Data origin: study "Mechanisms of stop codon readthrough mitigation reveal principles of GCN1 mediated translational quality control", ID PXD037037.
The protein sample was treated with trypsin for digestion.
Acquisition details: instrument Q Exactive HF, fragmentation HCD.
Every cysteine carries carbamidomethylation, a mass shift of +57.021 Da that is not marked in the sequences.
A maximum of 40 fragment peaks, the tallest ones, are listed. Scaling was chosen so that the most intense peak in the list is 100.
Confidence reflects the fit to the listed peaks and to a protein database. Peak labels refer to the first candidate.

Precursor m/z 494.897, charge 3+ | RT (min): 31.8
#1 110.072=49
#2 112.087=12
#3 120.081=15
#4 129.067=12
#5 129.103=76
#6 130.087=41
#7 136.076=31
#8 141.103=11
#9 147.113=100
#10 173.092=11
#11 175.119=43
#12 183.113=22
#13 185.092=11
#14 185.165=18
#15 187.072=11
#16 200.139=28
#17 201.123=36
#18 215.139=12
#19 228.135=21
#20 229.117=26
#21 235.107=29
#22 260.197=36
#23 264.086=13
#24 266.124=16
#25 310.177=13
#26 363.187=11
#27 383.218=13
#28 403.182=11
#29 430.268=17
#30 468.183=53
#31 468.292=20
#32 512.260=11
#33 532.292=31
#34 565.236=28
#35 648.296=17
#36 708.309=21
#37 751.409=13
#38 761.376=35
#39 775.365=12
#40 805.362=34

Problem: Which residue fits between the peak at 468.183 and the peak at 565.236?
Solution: That is a gap of 97.053, so it matches proline (P) (residue mass 97.053).

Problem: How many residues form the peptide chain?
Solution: Residue count: 13.

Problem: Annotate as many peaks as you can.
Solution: 147.113 y1+ +K, 363.187 y3+ +SE, 708.309 y6+ +TED, 805.362 y7+ +P, 403.182 y7++, 266.124 b2+ +HQ, 468.183 b4+ +SD, 565.236 b5+ +P, 775.365 b7+ +IP, 129.103 y1-H2O+, 130.087 y1-NH3+, 173.092 y3-H2O++, 110.072 immonium H

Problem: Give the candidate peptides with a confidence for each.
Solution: HQSDPIPTEDSEK
Chance of being right: 0.99
Runners-up: n/a